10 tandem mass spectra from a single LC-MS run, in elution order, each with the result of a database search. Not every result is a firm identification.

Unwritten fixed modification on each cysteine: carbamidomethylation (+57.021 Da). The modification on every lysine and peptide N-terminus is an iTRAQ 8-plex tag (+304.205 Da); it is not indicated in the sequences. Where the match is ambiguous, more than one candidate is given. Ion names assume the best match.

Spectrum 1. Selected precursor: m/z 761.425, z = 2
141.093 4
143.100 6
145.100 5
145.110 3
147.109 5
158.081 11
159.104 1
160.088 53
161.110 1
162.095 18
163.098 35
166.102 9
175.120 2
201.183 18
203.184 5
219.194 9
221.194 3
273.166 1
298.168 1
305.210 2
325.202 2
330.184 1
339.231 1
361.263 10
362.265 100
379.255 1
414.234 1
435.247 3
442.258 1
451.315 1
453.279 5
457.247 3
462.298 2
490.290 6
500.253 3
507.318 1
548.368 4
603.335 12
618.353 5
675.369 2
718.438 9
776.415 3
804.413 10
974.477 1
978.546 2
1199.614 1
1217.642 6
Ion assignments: 451.315 (y1 +K) | 548.368 (y2 +P) | 718.438 (y4 +P[+15.9949]G) | 490.290 (b2 +GQ) | 618.353 (b3 +Q) | 675.369 (b4 +G) | 804.413 (b5 +E) | 974.477 (b7 +P[+15.9949]G) | 462.298 (a2) | 776.415 (a5) | 305.210 (intact tag)
Match: GQQGEP[+15.9949]GPK (toss-up)

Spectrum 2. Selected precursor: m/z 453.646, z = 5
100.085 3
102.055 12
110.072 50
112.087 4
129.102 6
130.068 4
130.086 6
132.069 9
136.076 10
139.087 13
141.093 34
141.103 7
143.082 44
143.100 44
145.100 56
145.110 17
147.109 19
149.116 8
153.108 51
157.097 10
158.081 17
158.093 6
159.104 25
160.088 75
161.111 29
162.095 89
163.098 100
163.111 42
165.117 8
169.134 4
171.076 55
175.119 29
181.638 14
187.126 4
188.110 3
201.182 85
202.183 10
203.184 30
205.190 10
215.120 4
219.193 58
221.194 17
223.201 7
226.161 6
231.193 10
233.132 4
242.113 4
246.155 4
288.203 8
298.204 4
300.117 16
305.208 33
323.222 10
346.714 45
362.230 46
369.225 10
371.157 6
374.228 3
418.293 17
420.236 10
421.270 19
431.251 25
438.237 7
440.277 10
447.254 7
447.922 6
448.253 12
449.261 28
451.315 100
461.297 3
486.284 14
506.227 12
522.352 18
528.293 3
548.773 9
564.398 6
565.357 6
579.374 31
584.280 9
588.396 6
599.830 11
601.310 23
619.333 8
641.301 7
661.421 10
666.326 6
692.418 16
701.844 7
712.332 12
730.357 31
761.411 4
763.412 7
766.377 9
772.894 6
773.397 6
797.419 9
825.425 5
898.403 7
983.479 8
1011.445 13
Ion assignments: 451.315 (y1 +K) | 226.161 (y1^2) | 522.352 (y2 +A) | 579.374 (y3 +G) | 692.418 (y4 +P[+15.9949]) | 346.714 (y4^2) | 362.230 (b1 +G) | 449.261 (b2 +S) | 619.333 (b4 +P[+15.9949]G) | 666.326 (b11^2) | 701.844 (b12^2 +A) | 730.357 (b13^2 +G) | 431.251 (b2-H2O) | 421.270 (a2) | 242.113 (internal-P[+15.9949]GA) | 300.117 (internal-P[+15.9949]GE) | 371.157 (internal-P[+15.9949]GEA) | 102.055 (imm(E)) | 112.087 (imm(R-NH3)) | 305.208 (intact tag)
Match: GSP[+15.9949]GEAGRP[+15.9949]GEAGLP[+15.9949]GAK (likely)

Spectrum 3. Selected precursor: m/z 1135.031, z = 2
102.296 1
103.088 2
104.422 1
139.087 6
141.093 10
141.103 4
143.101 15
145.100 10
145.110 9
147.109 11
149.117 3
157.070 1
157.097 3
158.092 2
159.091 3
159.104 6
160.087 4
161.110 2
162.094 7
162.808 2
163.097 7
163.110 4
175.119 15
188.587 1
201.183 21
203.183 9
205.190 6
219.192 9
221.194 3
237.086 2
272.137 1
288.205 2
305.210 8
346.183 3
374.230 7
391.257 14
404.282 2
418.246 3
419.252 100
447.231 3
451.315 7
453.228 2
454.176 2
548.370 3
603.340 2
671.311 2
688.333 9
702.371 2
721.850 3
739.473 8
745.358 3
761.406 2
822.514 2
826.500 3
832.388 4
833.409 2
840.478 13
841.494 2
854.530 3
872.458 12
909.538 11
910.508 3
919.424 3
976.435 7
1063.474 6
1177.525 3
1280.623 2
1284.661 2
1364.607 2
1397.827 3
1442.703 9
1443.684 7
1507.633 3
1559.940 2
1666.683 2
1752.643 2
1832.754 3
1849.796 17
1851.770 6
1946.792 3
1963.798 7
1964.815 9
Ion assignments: 175.119 (y1 +R) | 346.183 (y3 +GN) | 447.231 (y4 +T) | 688.333 (y7 +PGS) | 745.358 (y8 +G) | 832.388 (y9 +S) | 919.424 (y10 +S) | 976.435 (y11 +G) | 1063.474 (y12 +S) | 1177.525 (y13 +N) | 1507.633 (y16 +GSW) | 1849.796 (y20) | 419.252 (b1 +N) | 603.340 (b3 +PS) | 761.406 (b5 +SA) | 158.092 (y1-NH3) | 272.137 (y2-NH3) | 671.311 (y7-NH3) | 1832.754 (y20-NH3) | 391.257 (a1) | 159.091 (imm(W)) | 305.210 (intact tag)
Match: NPSSAGSWNSGSSGPGSTGNR picked at isotope +1 (near certain)
Modified residues: only the fixed ones; Elemental formula: C84[13C]7H142N31[15N]O36; Intensity explained: 41%; Order not fixed by the main ion series: P2-S3, S4-A5, G6-W8, P15-S17, G19-N20

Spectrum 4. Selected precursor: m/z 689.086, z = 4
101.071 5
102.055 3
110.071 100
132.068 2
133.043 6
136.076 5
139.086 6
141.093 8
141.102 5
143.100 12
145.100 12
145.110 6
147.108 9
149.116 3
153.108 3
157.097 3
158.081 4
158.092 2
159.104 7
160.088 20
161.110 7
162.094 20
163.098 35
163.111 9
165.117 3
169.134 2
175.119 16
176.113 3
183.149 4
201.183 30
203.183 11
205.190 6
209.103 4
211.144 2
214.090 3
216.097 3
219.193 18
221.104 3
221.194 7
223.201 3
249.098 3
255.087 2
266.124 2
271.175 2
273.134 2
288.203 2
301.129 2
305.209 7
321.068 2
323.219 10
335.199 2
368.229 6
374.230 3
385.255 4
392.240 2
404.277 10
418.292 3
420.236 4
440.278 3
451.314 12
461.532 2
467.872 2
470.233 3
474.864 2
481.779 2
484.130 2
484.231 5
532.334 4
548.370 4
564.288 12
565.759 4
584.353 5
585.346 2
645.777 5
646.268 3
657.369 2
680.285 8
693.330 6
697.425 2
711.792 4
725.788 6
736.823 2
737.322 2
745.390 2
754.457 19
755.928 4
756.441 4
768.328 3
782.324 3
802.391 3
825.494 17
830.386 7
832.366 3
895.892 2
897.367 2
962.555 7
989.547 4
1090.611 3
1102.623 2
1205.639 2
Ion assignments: 175.119 (y1 +R) | 288.203 (y2 +L) | 385.255 (y3 +P) | 584.353 (y5 +AQ) | 697.425 (y6 +L) | 754.457 (y7 +G) | 825.494 (y8 +A) | 962.555 (y9 +H) | 481.779 (y9^2) | 1090.611 (y10 +Q) | 392.240 (b1 +S) | 564.288 (b3 +GD) | 693.330 (b4 +E) | 830.386 (b5 +H) | 484.231 (b6^2 +H) | 565.759 (b7^2 +Y) | 645.777 (b8^2 +C) | 725.788 (b9^2 +C) | 782.324 (b10^2 +I) | 895.892 (b12^2 +VQ) | 158.092 (y1-NH3) | 271.175 (y2-NH3) | 368.229 (y3-NH3) | 266.124 (internal-HAG) | 484.130 (internal-YCC) | 101.071 (imm(Q)) | 102.055 (imm(E)) | 110.071 (imm(H)) | 133.043 (imm(C(cam))) | 136.076 (imm(Y))
Match: SGDEHHYCCIVQHAGLAQPLR picked at isotope +1 (near certain)
Modified residues: only the fixed ones; Elemental formula: C110[13C]7H182N37[15N]O35S2; Intensity explained: 39%; Order not fixed by the main ion series: G2-D3, A17-Q18

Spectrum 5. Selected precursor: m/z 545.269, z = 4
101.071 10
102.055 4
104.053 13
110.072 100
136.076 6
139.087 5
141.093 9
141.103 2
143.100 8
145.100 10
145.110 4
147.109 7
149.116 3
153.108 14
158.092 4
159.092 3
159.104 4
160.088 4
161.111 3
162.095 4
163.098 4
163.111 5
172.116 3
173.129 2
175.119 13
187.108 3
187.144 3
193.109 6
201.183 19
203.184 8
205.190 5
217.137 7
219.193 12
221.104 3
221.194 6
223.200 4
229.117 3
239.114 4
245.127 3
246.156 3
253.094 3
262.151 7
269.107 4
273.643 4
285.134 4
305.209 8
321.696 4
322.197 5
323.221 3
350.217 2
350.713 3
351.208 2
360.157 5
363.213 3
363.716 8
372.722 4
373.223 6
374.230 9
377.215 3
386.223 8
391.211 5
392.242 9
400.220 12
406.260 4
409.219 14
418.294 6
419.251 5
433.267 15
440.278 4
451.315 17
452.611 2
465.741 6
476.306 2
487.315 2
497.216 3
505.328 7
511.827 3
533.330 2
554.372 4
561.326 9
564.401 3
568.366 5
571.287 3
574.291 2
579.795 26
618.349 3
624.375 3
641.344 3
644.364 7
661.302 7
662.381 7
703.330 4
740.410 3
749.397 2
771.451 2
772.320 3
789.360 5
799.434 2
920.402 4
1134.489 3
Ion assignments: 175.119 (y1 +R) | 262.151 (y2 +S) | 409.219 (y3 +F) | 273.643 (y4^2 +H) | 661.302 (y5 +D) | 221.104 (y5^3) | 789.360 (y6 +Q) | 920.402 (y7 +M) | 1134.489 (y9 +DV) | 433.267 (b1 +Q) | 561.326 (b2 +Q) | 662.381 (b3 +T) | 799.434 (b4 +H) | 400.220 (b4^2) | 465.741 (b5^2 +M) | 579.795 (b7^2 +LD) | 158.092 (y1-NH3) | 245.127 (y2-NH3) | 391.211 (y3-H2O) | 644.364 (b3-H2O) | 571.287 (b7-NH3^2) | 533.330 (a2) | 229.117 (internal-LD) | 239.114 (internal-TH) | 253.094 (internal-DH) | 269.107 (internal-HM) | 285.134 (internal-HF) | 360.157 (internal-MLD) | 497.216 (internal-HMLD) | 101.071 (imm(Q)) | 104.053 (imm(M)) | 110.072 (imm(H))
Match: QQTHMLDVMQDHFSR picked at isotope +1 (near certain)
Modified residues: only the fixed ones; Elemental formula: C85[13C]7H145N28[15N]O28S2; Intensity explained: 47%; Order not fixed by the main ion series: none

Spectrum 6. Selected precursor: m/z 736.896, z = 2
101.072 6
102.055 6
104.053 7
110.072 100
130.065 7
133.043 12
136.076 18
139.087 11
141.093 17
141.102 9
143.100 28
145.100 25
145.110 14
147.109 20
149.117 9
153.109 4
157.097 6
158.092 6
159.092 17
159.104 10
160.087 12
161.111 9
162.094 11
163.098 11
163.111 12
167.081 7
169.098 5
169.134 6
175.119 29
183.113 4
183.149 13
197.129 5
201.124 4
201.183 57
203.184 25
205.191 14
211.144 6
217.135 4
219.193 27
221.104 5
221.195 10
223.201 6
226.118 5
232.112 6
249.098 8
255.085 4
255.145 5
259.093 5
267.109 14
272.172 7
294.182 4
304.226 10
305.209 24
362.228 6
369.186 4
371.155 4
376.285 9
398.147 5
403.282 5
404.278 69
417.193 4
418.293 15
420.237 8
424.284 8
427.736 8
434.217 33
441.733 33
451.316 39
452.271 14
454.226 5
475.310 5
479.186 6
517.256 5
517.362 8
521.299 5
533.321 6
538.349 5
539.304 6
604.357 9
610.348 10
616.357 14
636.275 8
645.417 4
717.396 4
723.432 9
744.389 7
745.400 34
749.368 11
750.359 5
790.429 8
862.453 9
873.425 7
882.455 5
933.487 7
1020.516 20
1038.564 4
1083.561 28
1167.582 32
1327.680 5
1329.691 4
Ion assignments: 175.119 (y1 +R) | 434.217 (y3 +CV) | 636.275 (y5 +SD) | 749.368 (y6 +L) | 862.453 (y7 +L) | 933.487 (y8 +A) | 1020.516 (y9 +S) | 539.304 (b2 +FS) | 610.348 (b3 +A) | 723.432 (b4 +L) | 1038.564 (b7 +LSD) | 158.092 (y1-NH3) | 417.193 (y3-NH3) | 521.299 (b2-H2O) | 424.284 (a1) | 133.043 (imm(C(cam))) | 305.209 (intact tag)
Match: FSALLSDCVR picked at isotope +1 (very likely)
Modified residues: only the fixed ones; Elemental formula: C57[13C]7H106N17[15N]O19S; Intensity explained: 16%; Order not fixed by the main ion series: S6-D7, C8-V9

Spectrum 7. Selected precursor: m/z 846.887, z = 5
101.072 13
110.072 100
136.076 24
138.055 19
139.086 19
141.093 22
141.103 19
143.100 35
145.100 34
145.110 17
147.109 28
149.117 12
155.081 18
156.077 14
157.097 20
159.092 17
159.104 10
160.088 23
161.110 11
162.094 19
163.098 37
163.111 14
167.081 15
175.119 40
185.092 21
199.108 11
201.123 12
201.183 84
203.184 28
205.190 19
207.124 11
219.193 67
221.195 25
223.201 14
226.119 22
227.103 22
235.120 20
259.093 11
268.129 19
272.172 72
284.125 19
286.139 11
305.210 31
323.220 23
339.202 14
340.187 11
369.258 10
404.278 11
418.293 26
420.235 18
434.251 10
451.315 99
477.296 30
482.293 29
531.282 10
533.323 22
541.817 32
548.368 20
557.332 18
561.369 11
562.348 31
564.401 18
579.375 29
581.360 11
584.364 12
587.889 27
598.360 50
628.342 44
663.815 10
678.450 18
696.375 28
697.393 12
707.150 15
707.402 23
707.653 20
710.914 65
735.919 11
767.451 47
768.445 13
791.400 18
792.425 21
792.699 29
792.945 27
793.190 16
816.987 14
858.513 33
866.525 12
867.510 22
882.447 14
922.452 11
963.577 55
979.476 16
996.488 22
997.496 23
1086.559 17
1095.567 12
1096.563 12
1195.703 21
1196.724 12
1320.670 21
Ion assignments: 451.315 (y1 +K) | 579.375 (y2 +Q) | 678.450 (y3 +V) | 866.525 (y5 +ST) | 963.577 (y6 +P) | 482.293 (y6^2) | 369.258 (b1^2 +K) | 477.296 (b3^2 +TD) | 541.817 (b4^2 +E) | 1195.703 (b5 +L) | 598.360 (b5^2) | 710.914 (b7^2 +PQ) | 767.451 (b8^2 +L) | 816.987 (b9^2 +V) | 867.510 (b10^2 +T) | 562.348 (y2-NH3) | 858.513 (b10-H2O^2) | 268.129 (internal-PST-H2O) | 284.125 (internal-GPE) | 286.139 (internal-PST) | 339.202 (internal-LPQ) | 340.187 (internal-ELP) | 101.072 (imm(Q)) | 110.072 (imm(H)) | 305.210 (intact tag)
Match: KTDELPQLVTLPHPNLHGPEILDVPSTVQK picked at isotope +2 (likely); or KTDELPQLVTLPHPN[+0.9840]LHGPEILDVPSTVQK picked at isotope +1 (long shot)
Deamidation and a 13C precursor both add about 1 Da.

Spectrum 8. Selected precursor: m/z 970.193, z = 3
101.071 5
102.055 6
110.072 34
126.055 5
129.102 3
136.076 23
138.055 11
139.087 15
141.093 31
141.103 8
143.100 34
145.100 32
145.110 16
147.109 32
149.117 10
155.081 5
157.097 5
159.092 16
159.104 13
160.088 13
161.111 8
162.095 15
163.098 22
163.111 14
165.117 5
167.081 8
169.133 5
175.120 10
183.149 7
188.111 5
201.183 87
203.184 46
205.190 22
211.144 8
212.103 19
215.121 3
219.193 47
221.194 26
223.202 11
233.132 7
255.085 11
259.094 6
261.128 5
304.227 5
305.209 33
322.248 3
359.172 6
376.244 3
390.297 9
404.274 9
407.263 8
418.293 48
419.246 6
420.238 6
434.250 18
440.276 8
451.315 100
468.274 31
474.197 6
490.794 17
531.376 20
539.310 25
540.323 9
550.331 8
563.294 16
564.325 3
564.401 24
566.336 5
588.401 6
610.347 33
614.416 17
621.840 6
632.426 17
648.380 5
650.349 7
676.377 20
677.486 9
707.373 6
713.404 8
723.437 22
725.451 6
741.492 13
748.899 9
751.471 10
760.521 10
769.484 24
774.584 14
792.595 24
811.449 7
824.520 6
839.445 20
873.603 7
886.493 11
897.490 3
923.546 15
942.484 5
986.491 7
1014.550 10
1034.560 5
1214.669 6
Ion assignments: 451.315 (y1 +K) | 564.401 (y2 +I) | 677.486 (y3 +L) | 824.520 (y4 +M[+15.9949]) | 418.293 (b1 +I) | 531.376 (b2 +I) | 632.426 (b3 +T) | 769.484 (b4 +H) | 490.794 (b6^2 +PN) | 564.325 (b7^2 +F) | 621.840 (b8^2 +N[+0.9840]) | 650.349 (b9^2 +G) | 707.373 (b10^2 +N) | 986.491 (b15^2) | 760.521 (y4-CH4SO) | 873.603 (y5-CH4SO) | 614.416 (b3-H2O) | 751.471 (b4-H2O) | 376.244 (b4-H2O^2) | 748.899 (b11-H2O^2) | 390.297 (a1) | 741.492 (a4) | 359.172 (internal-PNF) | 474.197 (internal-PNFN[+0.9840]) | 110.072 (imm(H))
Match: IITHPNFN[+0.9840]GNTLDNDIM[+15.9949]LIK (near certain)
Modified residues: deamidation on N8 and oxidation on M17; Elemental formula: C115[13C]14H210N32[15N]2O39S; Intensity explained: 28%; Order not fixed by the main ion series: P5-N6, T11-D15

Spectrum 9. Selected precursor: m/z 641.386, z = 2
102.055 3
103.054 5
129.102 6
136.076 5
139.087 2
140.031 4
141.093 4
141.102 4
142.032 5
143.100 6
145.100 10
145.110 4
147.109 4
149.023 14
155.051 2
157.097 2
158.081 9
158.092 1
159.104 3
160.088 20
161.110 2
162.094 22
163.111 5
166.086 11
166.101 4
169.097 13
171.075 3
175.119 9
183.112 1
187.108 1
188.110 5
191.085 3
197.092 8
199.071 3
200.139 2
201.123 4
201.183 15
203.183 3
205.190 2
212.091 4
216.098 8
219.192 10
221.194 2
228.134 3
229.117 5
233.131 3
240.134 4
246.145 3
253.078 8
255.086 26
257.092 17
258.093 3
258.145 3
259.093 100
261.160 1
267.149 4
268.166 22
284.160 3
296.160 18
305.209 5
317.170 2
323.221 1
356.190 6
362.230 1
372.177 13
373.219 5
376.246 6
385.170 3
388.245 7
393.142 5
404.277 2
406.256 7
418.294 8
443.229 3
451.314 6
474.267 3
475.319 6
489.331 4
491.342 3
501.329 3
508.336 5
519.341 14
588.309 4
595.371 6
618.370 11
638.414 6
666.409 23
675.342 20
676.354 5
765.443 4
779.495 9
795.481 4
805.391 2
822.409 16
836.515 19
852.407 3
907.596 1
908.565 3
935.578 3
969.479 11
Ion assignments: 246.145 (y2 +NL) | 406.256 (b1 +T) | 519.341 (b2 +L) | 666.409 (b3 +F) | 779.495 (b4 +L) | 836.515 (b5 +G) | 935.578 (b6 +V) | 228.134 (y2-H2O) | 229.117 (y2-NH3) | 501.329 (b2-H2O) | 491.342 (a2) | 638.414 (a3) | 305.209 (intact tag)
Match: TLFLGVTNL (very likely)
Modified residues: only the fixed ones; Elemental formula: C53[13C]7H100N13[15N]O16; Intensity explained: 14%; Order not fixed by the main ion series: N8-L9

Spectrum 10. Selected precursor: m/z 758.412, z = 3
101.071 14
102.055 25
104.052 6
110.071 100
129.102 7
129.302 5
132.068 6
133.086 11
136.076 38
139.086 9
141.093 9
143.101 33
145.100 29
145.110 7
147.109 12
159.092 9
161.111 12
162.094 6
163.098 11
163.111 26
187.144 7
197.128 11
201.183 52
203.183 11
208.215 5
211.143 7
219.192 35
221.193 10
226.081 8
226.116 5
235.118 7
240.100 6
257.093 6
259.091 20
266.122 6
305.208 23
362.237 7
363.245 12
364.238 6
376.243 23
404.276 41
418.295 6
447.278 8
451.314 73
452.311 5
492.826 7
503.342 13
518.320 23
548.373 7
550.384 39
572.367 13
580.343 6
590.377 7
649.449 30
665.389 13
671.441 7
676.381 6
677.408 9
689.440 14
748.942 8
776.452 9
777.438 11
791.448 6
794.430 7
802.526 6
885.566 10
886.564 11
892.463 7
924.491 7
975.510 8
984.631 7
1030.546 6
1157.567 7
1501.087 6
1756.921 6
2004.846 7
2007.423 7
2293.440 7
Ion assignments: 451.314 (y1 +K) | 550.384 (y2 +V) | 649.449 (y3 +V) | 376.243 (b1 +A) | 447.278 (b2 +A) | 518.320 (b3 +A) | 665.389 (b4 +F) | 794.430 (b5 +E) | 101.071 (imm(Q)) | 102.055 (imm(E)) | 305.208 (intact tag)
Match: AAAFEEQENETVVVK picked at isotope +1 (very likely); or AAAFEEQEN[+0.9840]ETVVVK (long shot)
Deamidation and a 13C precursor both add about 1 Da.
Modified residues: only the fixed ones; Elemental formula: C86[13C]14H162N24[15N]2O33; Intensity explained: 25%; Order not fixed by the main ion series: E6-V12

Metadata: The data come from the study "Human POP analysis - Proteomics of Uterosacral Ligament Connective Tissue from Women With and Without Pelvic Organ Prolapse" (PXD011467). Taxon: Homo sapiens. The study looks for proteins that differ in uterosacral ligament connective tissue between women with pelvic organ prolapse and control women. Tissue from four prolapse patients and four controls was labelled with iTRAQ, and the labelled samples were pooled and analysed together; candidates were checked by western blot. Conditions of this sample: material: uterosacral ligament connective tissue. The protein sample was treated with trypsin for digestion. The instrument used was Q Exactive.